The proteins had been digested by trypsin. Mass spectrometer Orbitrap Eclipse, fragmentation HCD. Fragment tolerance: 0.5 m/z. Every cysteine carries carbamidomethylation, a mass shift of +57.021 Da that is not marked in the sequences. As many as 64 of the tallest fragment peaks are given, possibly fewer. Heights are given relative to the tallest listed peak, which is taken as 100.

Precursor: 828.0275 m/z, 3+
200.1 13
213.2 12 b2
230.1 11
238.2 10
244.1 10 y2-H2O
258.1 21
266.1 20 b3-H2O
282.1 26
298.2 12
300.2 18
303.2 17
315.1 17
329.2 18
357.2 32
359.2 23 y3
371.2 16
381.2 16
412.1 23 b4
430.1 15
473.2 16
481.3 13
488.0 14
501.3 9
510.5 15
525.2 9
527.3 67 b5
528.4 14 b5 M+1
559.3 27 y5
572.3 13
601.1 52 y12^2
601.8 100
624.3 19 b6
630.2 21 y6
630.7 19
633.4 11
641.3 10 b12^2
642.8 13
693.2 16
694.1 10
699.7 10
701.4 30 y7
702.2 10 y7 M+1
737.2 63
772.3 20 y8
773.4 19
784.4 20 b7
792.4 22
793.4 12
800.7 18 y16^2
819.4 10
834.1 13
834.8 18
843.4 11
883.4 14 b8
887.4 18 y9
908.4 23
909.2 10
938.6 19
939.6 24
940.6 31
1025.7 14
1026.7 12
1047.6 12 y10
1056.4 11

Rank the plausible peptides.
[-17.0265]-QTAQDPCVPDSVPGCDAAAAEPSR
Match confidence: very high, 99%

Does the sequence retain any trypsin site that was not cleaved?
No, none.